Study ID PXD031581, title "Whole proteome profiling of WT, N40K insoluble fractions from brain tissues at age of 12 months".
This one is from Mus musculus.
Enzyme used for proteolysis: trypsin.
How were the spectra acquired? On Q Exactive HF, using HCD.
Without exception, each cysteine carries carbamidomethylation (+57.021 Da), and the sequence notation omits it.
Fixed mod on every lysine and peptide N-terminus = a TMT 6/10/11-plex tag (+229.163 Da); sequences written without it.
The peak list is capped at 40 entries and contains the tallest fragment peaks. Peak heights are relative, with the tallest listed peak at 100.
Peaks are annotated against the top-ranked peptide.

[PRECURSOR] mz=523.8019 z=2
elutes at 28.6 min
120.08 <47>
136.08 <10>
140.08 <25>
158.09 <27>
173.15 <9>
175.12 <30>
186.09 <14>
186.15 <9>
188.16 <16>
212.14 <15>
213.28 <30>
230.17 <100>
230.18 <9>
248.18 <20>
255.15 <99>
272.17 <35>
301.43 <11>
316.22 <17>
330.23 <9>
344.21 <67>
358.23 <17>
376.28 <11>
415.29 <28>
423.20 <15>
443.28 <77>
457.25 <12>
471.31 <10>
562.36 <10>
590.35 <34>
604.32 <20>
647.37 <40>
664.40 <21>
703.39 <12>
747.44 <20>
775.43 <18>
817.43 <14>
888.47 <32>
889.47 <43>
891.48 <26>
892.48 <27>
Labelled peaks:
- y1 +R, 175.12
- y2 +P, 272.17
- y4 +GQ, 457.25
- y5 +F, 604.32
- y6 +V, 703.39
- b1 +N, 344.21
- b2 +V, 443.28
- b3 +F, 590.35
- b4 +G, 647.37
- b5 +Q, 775.43
- y1-NH3, 158.09
- y2-NH3, 255.15
- a1, 316.22
- a2, 415.29
- a3, 562.36
- a5, 747.44
- int(GQ), 186.09
- imm(F), 120.08
- cleaved tag, 230.17
Rank 1: NVFGQPR
Match confidence: very high, 99%
Runners-up: n/a
Protein match: Signal-induced proliferation-associated 1-like protein 3 (Sipa1l3, G3X9J0)
Protein positions: 1479-1485
Measured neutral mass: 1045.589 Da